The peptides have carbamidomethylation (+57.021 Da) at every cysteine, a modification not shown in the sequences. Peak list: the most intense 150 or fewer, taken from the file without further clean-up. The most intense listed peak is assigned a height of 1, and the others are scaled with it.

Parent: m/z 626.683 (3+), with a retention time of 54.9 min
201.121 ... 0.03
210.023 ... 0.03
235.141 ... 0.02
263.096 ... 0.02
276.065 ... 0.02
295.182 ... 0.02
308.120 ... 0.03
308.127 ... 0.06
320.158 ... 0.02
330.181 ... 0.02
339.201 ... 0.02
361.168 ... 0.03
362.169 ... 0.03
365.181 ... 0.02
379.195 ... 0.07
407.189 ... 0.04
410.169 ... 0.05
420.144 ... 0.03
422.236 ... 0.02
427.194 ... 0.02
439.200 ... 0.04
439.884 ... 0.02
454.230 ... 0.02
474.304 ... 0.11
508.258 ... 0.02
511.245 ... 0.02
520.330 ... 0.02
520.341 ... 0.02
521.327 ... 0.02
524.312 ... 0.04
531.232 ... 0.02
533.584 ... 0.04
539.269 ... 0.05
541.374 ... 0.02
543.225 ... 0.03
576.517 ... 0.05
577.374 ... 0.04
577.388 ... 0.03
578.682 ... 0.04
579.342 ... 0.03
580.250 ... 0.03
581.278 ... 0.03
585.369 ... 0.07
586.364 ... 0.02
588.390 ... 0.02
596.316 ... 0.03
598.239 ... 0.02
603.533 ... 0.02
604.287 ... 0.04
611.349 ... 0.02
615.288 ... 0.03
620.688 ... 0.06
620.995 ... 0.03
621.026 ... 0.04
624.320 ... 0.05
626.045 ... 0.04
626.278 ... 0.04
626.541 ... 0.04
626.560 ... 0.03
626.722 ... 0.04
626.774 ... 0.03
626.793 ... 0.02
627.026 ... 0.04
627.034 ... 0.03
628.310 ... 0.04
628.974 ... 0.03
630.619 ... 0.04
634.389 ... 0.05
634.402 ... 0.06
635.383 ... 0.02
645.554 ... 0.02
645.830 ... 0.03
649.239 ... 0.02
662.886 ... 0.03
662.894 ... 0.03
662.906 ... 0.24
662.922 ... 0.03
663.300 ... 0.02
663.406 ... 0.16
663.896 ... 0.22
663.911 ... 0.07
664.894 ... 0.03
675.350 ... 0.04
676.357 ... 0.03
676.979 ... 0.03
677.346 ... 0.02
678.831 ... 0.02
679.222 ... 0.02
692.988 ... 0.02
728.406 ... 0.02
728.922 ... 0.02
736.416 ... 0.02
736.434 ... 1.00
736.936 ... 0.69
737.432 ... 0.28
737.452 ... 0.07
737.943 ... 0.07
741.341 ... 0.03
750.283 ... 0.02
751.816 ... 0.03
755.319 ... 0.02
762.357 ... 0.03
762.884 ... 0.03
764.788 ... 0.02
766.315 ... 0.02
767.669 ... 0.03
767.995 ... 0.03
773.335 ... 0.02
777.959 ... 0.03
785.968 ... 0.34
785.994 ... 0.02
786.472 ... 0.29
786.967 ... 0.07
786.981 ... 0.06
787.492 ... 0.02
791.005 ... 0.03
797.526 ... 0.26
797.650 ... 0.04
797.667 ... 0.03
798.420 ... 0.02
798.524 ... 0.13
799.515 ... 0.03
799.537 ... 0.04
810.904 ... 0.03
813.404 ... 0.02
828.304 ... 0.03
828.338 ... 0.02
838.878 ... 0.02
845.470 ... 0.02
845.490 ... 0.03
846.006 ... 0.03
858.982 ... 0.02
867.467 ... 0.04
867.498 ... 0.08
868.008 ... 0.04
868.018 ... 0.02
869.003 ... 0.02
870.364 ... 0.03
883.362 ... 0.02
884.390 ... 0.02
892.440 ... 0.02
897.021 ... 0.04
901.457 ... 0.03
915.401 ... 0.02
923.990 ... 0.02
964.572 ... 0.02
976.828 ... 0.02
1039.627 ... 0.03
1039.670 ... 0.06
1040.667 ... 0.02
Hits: {"SGYVFGDINKPLLLSVR": "99%"}
Modifications: none; Share of listed intensity explained: 51%; Bond coverage: 8 of 16; From protein: pyruvate, phosphate dikinase (NEF87_001511, A0ABY6HRP1); Precursor neutral mass: 1877.027 Da; Order not shown by the fragments: S1-G2, D7-I8, N9-K10, P11-L13, L14-R17
Matched peaks: 308.127 b(3), 320.158 int(GYV), 379.195 a(4), 407.189 b(4), 474.304 y(4), 520.330 y(9)++, 524.312 y(14)+++, 581.278 b(11)-NH3++, 620.688 p-H2O+++, 621.026 p-H2O+++ isotope, 634.389 y(11)++, 662.906 y(12)++, 663.406 y(12)++ isotope, 663.911 y(12)++ 2nd isotope, 736.434 y(13)++, 736.936 y(13)++ isotope, 737.432 y(13)++ 2nd isotope, 785.968 y(14)++, 786.472 y(14)++ isotope, 786.967 y(14)++ 2nd isotope, 797.526 y(7), 858.982 y(15)-NH3++, 867.498 y(15)++, 1039.670 y(9), 1040.667 y(9) isotope

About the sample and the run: This one is from Candidatus Lokiarchaeum ossiferum. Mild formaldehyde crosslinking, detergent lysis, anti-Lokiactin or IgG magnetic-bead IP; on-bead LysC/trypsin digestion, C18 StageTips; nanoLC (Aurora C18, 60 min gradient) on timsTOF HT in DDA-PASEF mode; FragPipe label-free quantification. Conditions of this sample: material: formaldehyde-crosslinked cell lysate; treatment: IgG beads (control); extract: immunoprecipitation, on-bead digest. Proteolysis: trypsin. Note that the instrument was timsTOF HT.